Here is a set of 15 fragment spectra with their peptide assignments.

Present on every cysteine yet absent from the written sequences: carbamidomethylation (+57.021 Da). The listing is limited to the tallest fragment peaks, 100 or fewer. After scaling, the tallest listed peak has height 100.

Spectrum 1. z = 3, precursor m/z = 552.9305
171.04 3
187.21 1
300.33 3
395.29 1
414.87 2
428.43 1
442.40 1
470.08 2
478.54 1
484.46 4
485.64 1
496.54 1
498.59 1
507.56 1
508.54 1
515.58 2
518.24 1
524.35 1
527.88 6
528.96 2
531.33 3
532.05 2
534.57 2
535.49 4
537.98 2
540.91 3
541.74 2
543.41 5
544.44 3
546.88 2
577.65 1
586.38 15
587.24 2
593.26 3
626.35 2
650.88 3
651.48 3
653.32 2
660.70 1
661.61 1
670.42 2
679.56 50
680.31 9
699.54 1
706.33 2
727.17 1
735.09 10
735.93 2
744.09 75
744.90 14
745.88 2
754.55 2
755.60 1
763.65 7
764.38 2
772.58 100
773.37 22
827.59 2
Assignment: LGEGEGTMTKEEFTK (99%)
Ions assigned: 300.33 -> b3, 543.41 -> b6, 586.38 -> y10 2+, 650.88 -> y11 2+, 679.56 -> y12 2+, 735.09 -> y13-H2O 2+, 744.09 -> y13 2+, 772.58 -> y14 2+

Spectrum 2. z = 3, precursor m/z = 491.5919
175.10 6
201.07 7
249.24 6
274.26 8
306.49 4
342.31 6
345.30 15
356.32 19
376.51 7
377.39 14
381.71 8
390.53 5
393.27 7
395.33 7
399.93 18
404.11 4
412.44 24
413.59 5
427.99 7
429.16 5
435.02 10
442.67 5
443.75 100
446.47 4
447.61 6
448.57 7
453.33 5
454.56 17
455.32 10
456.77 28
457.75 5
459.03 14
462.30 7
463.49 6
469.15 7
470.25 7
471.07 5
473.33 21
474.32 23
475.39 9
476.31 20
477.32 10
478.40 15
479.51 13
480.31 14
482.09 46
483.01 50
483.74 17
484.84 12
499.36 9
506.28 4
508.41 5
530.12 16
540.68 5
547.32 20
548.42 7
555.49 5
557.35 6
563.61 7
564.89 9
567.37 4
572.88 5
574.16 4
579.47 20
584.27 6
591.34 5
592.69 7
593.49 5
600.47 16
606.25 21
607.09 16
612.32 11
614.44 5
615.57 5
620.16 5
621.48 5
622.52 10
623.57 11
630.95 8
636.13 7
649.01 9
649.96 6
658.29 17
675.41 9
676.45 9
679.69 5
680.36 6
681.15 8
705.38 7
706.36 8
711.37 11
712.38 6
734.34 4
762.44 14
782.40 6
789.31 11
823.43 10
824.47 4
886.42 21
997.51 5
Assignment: IVGNNNVSQAMAVR (99%)
Ions assigned: 175.10 -> y1, 345.30 -> y3, 356.32 -> b7 2+ or a4, 381.71 -> y7 2+, 399.93 -> b8 2+, 476.31 -> y4, 480.31 -> b5-H2O, 499.36 -> b10 2+, 547.32 -> y5, 548.42 -> y5 M+1, 564.89 -> b11 2+, 600.47 -> b12 2+, 612.32 -> b6, 630.95 -> y12 2+, 658.29 -> y6-NH3, 675.41 -> y6, 680.36 -> y13 2+, 711.37 -> b7, 712.38 -> b7 M+1, 762.44 -> y7, 997.51 -> b10

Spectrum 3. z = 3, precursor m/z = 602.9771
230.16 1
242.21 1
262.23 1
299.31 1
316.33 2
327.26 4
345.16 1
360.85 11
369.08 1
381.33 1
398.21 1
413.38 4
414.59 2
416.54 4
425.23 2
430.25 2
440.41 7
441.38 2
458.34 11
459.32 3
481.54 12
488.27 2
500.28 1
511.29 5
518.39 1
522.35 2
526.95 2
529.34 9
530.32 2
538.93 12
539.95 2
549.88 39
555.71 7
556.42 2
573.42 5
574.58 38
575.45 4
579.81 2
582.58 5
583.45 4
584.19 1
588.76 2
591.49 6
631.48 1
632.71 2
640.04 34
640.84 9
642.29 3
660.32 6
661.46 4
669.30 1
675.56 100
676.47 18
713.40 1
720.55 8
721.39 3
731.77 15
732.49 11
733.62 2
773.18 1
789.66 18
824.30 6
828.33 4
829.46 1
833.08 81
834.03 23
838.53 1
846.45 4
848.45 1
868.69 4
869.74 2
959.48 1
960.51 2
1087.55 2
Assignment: AASDIAMADLQPTHPIR (99%)
Ions assigned: 327.26 -> b4-H2O, 360.85 -> y6 2+, 440.41 -> b5-H2O, 441.38 -> b5-H2O M+1, 458.34 -> b5, 459.32 -> b5 M+1, 481.54 -> y8 2+, 511.29 -> b6-H2O, 522.35 -> y4, 529.34 -> b6, 530.32 -> b6 M+1, 538.93 -> y9 2+, 549.88 -> y15-H2O 3+, 574.58 -> y10 2+, 640.04 -> y11 2+, 642.29 -> b7-H2O, 660.32 -> b7, 675.56 -> y12 2+, 720.55 -> y6, 721.39 -> y6 M+1, 731.77 -> y13 2+, 789.66 -> y14 2+, 833.08 -> y15 2+, 846.45 -> b9, 868.69 -> y16 2+, 1087.55 -> b11

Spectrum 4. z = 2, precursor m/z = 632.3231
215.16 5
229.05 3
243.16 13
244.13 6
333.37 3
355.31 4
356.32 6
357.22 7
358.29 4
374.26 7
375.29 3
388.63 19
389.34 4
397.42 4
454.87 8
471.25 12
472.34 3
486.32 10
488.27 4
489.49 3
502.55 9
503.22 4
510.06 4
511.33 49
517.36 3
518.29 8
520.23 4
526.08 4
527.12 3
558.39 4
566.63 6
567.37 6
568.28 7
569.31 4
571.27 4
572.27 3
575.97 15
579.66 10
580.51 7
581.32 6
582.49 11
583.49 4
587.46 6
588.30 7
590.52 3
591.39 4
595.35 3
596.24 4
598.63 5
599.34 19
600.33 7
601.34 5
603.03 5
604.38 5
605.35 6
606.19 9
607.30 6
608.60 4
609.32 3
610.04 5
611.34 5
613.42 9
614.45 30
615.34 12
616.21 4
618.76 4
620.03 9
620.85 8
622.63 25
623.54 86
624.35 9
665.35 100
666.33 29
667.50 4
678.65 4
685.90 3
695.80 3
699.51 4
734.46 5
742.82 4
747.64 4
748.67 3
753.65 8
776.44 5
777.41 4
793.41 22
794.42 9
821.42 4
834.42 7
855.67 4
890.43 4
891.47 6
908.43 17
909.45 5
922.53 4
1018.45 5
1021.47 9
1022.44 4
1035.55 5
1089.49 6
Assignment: LEIDQPGHQAR (99%)
Ions assigned: 215.16 -> a2, 243.16 -> b2, 356.32 -> b3, 357.22 -> y3-NH3, 374.26 -> y3, 454.87 -> y8 2+, 471.25 -> b4, 472.34 -> b4 M+1, 511.33 -> y4, 568.28 -> y5, 575.97 -> y10 2+, 599.34 -> b5, 600.33 -> b5 M+1, 623.54 -> p-H2O 2+, 665.35 -> y6, 666.33 -> y6 M+1, 793.41 -> y7, 794.42 -> y7 M+1, 908.43 -> y8, 909.45 -> y8 M+1, 1018.45 -> b9, 1021.47 -> y9, 1022.44 -> y9 M+1, 1089.49 -> b10

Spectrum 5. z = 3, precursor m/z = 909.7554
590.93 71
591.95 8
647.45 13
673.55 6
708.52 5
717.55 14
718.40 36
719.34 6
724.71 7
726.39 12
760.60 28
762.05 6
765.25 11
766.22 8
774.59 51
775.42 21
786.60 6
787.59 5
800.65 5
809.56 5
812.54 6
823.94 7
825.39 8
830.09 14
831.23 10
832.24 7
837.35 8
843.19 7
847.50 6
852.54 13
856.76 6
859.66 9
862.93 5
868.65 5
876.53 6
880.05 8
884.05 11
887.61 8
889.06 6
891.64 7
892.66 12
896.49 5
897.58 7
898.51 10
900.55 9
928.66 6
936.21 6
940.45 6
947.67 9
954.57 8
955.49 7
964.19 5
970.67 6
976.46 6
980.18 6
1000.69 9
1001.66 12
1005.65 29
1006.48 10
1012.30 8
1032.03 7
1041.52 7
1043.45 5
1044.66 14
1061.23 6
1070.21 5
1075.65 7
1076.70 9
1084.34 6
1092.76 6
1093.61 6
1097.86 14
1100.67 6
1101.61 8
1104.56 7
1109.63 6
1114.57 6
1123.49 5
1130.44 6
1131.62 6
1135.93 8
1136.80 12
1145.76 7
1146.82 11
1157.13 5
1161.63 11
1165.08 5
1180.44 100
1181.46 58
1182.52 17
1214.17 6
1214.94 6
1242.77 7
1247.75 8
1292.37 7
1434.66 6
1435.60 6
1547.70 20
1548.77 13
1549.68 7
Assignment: DKYPDVPFDVEEIPEEVSEFESK (90%)
Ions assigned: 590.93 -> y10 2+, 647.45 -> y11 2+, 718.40 -> b6, 719.34 -> b6 M+1, 726.39 -> y6, 774.59 -> b13 2+, 825.39 -> y7, 887.61 -> b15 2+, 954.57 -> y8, 1001.66 -> b17 2+, 1005.65 -> y17 2+, 1109.63 -> b19 2+, 1180.44 -> y10, 1181.46 -> y10 M+1, 1242.77 -> y21 2+, 1247.75 -> b21 2+, 1434.66 -> b12, 1435.60 -> b12 M+1, 1547.70 -> b13, 1548.77 -> b13 M+1

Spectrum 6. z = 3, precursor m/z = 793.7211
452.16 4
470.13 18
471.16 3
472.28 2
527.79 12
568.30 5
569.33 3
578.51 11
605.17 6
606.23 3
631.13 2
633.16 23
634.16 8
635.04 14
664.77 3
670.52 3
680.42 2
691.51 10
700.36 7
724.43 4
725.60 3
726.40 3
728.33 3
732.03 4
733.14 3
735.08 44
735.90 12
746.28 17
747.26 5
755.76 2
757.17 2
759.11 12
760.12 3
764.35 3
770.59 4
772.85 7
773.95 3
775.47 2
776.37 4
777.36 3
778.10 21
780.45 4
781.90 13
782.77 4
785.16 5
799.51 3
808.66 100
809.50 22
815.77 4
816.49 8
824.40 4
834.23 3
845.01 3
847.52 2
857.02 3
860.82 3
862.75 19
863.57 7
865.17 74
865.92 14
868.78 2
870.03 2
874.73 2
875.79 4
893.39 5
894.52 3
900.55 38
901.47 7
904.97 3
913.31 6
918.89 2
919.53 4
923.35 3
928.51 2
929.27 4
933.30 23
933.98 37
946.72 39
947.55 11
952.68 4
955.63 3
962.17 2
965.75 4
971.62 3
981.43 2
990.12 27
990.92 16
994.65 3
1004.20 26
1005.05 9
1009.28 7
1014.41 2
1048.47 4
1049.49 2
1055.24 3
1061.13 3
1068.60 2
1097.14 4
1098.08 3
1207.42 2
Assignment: EGGEDYIFSLLTGYHEPPAGVK (99%)
Ions assigned: 470.13 -> b5-H2O, 527.79 -> y10 2+, 568.30 -> y6, 578.51 -> y11 2+, 633.16 -> b6-H2O, 634.16 -> b6-H2O M+1, 635.04 -> y12 2+, 691.51 -> y13 2+, 735.08 -> y14 2+, 746.28 -> b7-H2O, 747.26 -> b7-H2O M+1, 808.66 -> y15 2+, 816.49 -> y8-H2O, 865.17 -> y16 2+, 946.72 -> y17 2+, 1004.20 -> y18 2+

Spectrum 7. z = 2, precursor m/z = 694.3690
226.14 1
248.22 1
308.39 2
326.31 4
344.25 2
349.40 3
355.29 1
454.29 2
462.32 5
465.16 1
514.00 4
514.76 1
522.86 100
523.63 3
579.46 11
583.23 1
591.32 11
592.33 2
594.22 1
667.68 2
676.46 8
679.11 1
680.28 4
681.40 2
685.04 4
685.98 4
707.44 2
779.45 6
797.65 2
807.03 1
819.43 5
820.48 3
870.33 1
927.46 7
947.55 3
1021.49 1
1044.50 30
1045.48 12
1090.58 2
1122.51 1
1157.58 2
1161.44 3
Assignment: ETLPQEVELTTK (99%)
Ions assigned: 248.22 -> y2, 326.31 -> b3-H2O, 349.40 -> y3, 462.32 -> y4, 522.86 -> y9 2+, 579.46 -> y10 2+, 591.32 -> y5, 592.33 -> y5 M+1, 680.28 -> b6-H2O, 779.45 -> b7-H2O, 819.43 -> y7, 820.48 -> y7 M+1, 947.55 -> y8, 1021.49 -> b9-H2O, 1044.50 -> y9, 1045.48 -> y9 M+1, 1157.58 -> y10

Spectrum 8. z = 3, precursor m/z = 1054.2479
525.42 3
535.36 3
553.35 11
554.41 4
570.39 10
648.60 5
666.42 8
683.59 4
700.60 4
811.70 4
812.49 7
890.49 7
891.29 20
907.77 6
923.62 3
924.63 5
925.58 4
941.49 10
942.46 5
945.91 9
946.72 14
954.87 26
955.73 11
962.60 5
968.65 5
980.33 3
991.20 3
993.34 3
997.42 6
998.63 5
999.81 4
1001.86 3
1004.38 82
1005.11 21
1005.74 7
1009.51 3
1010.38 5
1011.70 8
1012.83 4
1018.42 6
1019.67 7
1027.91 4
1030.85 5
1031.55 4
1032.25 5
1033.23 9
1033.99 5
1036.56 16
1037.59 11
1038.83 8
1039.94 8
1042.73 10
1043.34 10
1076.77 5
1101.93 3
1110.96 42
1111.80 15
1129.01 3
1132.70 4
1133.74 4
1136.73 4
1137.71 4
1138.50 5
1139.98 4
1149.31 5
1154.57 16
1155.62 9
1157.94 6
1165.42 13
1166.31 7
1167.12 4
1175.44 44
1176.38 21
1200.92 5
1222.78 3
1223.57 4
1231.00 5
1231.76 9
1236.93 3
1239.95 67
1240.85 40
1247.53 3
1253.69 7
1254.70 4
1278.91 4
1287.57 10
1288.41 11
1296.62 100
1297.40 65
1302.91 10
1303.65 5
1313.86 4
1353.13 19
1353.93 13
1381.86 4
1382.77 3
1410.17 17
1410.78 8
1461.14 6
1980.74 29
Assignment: GAITNILEENVVQPLLVSTSAIHLATETVK (90%)
Ions assigned: 553.35 -> b6-NH3, 554.41 -> b6-NH3 M+1, 570.39 -> b6, 666.42 -> b7-NH3, 683.59 -> b7, 812.49 -> b8, 890.49 -> y17 2+, 941.49 -> b9, 942.46 -> b9 M+1, 954.87 -> y18 2+, 1004.38 -> y19 2+, 1110.96 -> y21 2+, 1154.57 -> b11, 1155.62 -> b11 M+1, 1175.44 -> y22 2+, 1200.92 -> b23 2+, 1239.95 -> y23 2+, 1296.62 -> y24 2+, 1353.13 -> y25 2+, 1381.86 -> b13, 1382.77 -> b13 M+1, 1410.17 -> y26 2+

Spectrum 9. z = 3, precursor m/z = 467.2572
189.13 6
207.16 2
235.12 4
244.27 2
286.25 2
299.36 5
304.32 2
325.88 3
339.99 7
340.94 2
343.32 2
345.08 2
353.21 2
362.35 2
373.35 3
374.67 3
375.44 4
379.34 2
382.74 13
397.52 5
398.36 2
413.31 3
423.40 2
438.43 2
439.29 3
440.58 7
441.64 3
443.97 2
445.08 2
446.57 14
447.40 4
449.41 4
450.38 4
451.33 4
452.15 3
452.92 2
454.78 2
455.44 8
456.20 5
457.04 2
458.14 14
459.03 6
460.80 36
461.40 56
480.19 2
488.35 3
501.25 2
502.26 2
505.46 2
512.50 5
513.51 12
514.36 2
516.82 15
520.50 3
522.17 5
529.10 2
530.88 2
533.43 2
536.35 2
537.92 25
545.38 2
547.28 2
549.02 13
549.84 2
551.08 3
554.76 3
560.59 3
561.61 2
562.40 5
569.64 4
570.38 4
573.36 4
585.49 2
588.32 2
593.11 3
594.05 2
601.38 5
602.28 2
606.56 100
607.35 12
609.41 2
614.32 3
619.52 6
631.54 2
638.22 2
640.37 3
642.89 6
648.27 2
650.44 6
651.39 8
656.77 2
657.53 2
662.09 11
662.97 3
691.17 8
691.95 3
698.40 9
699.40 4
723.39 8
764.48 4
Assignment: STDAVYIGLHVPK (99%)
Ions assigned: 189.13 -> b2, 382.74 -> y7 2+, 460.80 -> b9 2+, 513.51 -> y9 2+, 549.02 -> y10 2+, 606.56 -> y11 2+, 650.44 -> y6

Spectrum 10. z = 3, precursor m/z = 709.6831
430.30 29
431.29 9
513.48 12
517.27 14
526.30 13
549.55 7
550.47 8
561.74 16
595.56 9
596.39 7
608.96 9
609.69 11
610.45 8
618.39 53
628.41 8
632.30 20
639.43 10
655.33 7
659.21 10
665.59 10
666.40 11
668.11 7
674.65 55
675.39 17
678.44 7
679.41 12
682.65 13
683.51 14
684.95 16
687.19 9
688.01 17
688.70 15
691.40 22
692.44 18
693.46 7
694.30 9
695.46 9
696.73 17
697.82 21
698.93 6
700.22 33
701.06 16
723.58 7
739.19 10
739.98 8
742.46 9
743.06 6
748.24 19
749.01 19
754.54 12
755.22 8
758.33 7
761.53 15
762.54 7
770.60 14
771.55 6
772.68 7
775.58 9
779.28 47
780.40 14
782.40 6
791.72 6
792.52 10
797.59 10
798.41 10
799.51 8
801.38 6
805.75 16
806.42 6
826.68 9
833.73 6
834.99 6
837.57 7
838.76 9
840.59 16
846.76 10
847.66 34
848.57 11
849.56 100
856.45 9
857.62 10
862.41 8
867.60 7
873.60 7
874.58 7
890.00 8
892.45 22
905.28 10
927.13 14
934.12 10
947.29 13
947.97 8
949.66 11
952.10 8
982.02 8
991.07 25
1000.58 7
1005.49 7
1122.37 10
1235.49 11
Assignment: HVDEGNGDQVAIIFDSPVSK (99%)
Ions assigned: 430.30 -> y4, 431.29 -> y4 M+1, 517.27 -> y5, 526.30 -> b10 2+, 561.74 -> b11 2+, 618.39 -> b12 2+, 632.30 -> y6, 674.65 -> b13 2+, 779.28 -> y7, 780.40 -> y7 M+1, 849.56 -> b16 2+, 892.45 -> y8, 991.07 -> b19 2+, 1005.49 -> y9, 1122.37 -> b11, 1235.49 -> b12

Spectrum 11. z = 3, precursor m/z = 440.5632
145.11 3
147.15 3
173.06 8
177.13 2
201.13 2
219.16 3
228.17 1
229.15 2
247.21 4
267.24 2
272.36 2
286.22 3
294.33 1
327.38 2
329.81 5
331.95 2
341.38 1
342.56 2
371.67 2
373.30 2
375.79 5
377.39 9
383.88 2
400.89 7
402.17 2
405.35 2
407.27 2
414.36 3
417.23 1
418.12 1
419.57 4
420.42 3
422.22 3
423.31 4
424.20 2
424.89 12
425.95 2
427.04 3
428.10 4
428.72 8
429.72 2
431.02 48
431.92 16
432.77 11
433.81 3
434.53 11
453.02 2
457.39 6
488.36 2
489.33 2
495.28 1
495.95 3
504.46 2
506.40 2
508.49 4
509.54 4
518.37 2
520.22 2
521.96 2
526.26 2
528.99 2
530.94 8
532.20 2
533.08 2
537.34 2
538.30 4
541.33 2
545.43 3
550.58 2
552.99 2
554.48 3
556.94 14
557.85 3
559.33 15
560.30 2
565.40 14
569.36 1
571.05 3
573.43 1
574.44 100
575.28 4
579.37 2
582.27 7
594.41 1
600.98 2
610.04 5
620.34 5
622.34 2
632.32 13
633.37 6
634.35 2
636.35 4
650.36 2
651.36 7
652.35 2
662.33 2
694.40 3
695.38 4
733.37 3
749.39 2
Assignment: TASFLFGGHGPTK (99%)
Ions assigned: 145.11 -> a2, 147.15 -> y1, 173.06 -> b2, 377.39 -> y11-H2O 3+, 407.27 -> b4, 434.53 -> p-H2O 3+, 520.22 -> b5, 565.40 -> y11-H2O 2+, 574.44 -> y11 2+

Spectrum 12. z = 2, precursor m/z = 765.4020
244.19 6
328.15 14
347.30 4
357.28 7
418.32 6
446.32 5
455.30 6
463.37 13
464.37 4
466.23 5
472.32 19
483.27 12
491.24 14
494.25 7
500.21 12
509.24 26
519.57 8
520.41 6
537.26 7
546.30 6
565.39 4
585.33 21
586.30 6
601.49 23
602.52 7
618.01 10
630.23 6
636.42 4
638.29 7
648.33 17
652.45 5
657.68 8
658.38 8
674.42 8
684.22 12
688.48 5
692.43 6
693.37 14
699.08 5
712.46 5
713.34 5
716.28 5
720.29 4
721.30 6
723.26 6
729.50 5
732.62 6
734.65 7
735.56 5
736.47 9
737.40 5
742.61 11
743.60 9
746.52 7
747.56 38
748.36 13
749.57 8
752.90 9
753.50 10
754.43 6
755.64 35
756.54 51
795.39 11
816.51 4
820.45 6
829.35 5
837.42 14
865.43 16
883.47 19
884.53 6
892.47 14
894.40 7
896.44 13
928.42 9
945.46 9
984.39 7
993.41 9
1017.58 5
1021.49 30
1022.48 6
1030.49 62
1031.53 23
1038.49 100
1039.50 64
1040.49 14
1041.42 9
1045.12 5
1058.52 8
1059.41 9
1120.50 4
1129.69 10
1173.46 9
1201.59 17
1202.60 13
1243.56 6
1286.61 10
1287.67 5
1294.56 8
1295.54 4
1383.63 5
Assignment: NGDNVFQAVIDLPK (99%)
Ions assigned: 244.19 -> y2, 357.28 -> y3, 455.30 -> y4-NH3, 472.32 -> y4, 483.27 -> b5-NH3, 500.21 -> b5, 565.39 -> y10 2+, 585.33 -> y5, 586.30 -> y5 M+1, 630.23 -> b6-NH3, 684.22 -> y6, 755.64 -> y7, 756.54 -> p-H2O 2+, 829.35 -> b8-NH3, 865.43 -> y8-H2O, 883.47 -> y8, 884.53 -> y8 M+1, 928.42 -> b9-NH3, 945.46 -> b9, 1030.49 -> y9, 1031.53 -> y9 M+1, 1058.52 -> b10, 1129.69 -> y10, 1173.46 -> b11, 1243.56 -> y11, 1286.61 -> b12, 1287.67 -> b12 M+1, 1383.63 -> b13

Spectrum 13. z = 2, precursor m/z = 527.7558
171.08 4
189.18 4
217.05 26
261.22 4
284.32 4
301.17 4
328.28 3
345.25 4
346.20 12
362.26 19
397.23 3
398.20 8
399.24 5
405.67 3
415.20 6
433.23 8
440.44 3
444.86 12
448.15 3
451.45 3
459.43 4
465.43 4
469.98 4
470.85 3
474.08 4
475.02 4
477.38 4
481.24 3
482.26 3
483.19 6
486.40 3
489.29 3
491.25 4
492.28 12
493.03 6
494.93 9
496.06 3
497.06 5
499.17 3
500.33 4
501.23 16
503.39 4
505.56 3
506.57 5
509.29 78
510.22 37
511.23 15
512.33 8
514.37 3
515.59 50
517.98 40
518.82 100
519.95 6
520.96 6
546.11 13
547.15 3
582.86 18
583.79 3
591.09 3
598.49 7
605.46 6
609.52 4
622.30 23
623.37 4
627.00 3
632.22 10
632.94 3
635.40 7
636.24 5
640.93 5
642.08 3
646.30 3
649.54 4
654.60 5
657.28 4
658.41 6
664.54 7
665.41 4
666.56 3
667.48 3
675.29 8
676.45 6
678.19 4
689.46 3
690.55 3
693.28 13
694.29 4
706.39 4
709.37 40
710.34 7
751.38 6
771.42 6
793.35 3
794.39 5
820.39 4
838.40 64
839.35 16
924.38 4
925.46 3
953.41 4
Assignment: TDESLFTNK (99%)
Ions assigned: 217.05 -> b2, 261.22 -> y2, 346.20 -> b3 or y6-H2O 2+, 362.26 -> y3, 415.20 -> b4-H2O, 433.23 -> b4, 491.25 -> y4-H2O, 492.28 -> y4-NH3, 509.29 -> y4, 518.82 -> p-H2O 2+, 546.11 -> b5, 547.15 -> b5 M+1, 622.30 -> y5, 623.37 -> y5 M+1, 675.29 -> b6-H2O, 693.28 -> b6, 694.29 -> b6 M+1, 709.37 -> y6, 710.34 -> y6 M+1, 794.39 -> b7, 820.39 -> y7-H2O, 838.40 -> y7, 839.35 -> y7 M+1, 953.41 -> y8

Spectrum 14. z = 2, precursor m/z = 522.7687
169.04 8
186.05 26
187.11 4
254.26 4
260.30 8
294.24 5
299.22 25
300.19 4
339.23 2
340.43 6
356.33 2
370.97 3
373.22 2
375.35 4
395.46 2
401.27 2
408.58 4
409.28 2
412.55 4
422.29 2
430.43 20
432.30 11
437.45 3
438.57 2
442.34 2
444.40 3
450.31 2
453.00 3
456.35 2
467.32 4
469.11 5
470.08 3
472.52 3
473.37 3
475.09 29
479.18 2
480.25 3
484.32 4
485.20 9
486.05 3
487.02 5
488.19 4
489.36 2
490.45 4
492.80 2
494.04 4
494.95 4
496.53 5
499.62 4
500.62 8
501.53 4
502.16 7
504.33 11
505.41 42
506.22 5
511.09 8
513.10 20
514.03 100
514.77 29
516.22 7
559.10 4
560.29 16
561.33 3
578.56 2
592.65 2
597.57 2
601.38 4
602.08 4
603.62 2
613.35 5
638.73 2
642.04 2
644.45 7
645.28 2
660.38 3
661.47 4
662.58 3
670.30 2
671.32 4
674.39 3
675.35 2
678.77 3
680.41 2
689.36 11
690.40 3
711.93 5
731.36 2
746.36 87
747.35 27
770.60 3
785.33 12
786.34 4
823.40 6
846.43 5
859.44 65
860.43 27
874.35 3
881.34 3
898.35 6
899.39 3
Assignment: GQLGEQGDLK (99%)
Ions assigned: 169.04 -> b2-NH3, 186.05 -> b2, 260.30 -> y2, 299.22 -> b3, 339.23 -> b4-NH3, 430.43 -> y8 2+, 432.30 -> y4, 485.20 -> b5, 486.05 -> b5 M+1, 514.03 -> p-H2O 2+, 560.29 -> y5, 561.33 -> y5 M+1, 613.35 -> b6, 670.30 -> b7, 671.32 -> y6-H2O, 689.36 -> y6, 690.40 -> y6 M+1, 746.36 -> y7, 747.35 -> y7 M+1, 785.33 -> b8, 786.34 -> b8 M+1, 859.44 -> y8, 860.43 -> y8 M+1, 898.35 -> b9, 899.39 -> b9 M+1

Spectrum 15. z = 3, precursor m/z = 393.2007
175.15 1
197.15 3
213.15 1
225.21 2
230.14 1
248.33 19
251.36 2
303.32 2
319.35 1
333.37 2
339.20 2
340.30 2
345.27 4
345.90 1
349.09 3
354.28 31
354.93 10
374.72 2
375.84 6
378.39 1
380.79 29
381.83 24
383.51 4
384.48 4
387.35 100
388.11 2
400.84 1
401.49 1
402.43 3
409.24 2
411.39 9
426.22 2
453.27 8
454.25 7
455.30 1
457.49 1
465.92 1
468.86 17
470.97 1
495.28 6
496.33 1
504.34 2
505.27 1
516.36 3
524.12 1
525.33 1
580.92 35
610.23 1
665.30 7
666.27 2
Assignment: QIDNPDYKGK (99%)
Ions assigned: 248.33 -> y4 2+, 354.28 -> y6 2+, 387.35 -> p-H2O 3+, 411.39 -> y7 2+, 453.27 -> b4-H2O, 468.86 -> y8 2+, 495.28 -> y4, 496.33 -> y4 M+1, 665.30 -> b6-H2O, 666.27 -> b6-H2O M+1

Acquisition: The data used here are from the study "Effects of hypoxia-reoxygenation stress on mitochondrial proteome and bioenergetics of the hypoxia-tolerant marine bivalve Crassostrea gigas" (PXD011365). Organism(s): Magallana gigas. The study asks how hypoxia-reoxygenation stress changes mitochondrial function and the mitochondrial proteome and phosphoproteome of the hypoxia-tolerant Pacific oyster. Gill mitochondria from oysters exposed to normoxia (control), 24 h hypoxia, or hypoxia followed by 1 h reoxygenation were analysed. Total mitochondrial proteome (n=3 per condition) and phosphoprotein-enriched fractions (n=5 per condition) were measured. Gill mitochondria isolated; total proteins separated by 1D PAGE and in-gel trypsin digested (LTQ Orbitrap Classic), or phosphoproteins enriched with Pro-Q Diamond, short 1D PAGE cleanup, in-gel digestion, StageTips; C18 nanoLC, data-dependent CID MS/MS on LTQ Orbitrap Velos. Digestion enzyme: trypsin. Low-resolution MS/MS; allow 0.5 m/z on fragment masses.